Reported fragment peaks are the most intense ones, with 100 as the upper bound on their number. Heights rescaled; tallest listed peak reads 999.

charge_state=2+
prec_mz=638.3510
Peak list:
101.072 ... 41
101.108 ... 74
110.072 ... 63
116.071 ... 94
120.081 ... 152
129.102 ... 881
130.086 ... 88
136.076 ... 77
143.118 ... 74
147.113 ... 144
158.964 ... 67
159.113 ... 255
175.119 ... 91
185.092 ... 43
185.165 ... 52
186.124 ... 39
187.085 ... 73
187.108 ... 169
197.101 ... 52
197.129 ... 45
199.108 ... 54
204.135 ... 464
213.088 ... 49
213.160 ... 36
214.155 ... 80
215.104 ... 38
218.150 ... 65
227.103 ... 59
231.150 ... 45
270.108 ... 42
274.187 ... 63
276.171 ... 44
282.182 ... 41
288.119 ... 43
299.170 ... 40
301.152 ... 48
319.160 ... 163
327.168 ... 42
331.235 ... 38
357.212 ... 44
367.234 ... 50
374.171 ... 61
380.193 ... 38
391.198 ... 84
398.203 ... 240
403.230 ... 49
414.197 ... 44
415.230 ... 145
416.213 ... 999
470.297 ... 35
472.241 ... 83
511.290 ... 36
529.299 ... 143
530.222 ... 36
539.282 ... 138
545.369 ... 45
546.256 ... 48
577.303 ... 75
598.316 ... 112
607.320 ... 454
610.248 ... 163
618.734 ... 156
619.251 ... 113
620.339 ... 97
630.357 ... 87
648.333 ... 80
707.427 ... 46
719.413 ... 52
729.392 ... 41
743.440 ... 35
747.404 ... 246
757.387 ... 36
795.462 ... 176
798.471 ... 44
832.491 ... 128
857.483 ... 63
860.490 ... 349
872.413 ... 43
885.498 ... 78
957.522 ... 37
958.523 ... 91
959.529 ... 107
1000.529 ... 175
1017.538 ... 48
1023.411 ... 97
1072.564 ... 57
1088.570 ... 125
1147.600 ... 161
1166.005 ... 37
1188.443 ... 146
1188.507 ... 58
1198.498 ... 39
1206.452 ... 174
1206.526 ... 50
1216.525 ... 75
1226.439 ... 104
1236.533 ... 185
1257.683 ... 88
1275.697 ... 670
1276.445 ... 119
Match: KFDSGLVLPN(deam)GK
Assignment confidence: very strong
Modified residues: deamidation on N10
Molecular formula: C58H94N14O18
Calculated mass: 1274.6871 Da
Intensity explained: 52%
Cleavages seen: 10 of 11
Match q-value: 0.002
Protein match: Cupredoxin (NCAV_1650, A0A2K5AT37)
Position in protein: 108-119
Precursor neutral mass: 1274.687 Da
Annotation:
101.108  a1
120.081  immonium F
129.102  y1-H2O
130.086  y1-NH3
147.113  y1
186.124  y2-H2O
187.108  y2-NH3
204.135  y2
270.108  int. PN(deam)G
276.171  b2
301.152  y3-H2O
319.160  y3
357.212  int. SGLV
374.171  b3-NH3
391.198  b3
398.203  y4-H2O
416.213  y4
529.299  y5
620.339  a6
648.333  b6
719.413  a7
729.392  b7-H2O
747.404  b7
798.471  y8
832.491  a8
860.490  b8
885.498  y9
1000.529  y10
1072.564  b10
1147.600  y11
1275.697  prec

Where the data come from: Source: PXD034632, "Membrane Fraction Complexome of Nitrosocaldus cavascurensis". The sample is from Candidatus Nitrosocaldus cavascurensis. Experimental condition: material: cell membrane fraction; medium: freshwater medium with 1 mM ammonium chloride and 1 mM pyruvate; setting: bioreactor batch culture at 68 °C, pH 7.0; extract: n-dodecyl-beta-D-maltoside solubilized membrane proteins, blue-native PAGE gel bands. The proteins were cleaved with trypsin. Instrument: Q Exactive HF. The peak lists were processed by MaxQuant, which moves fragments of known charge to their 1+ m/z.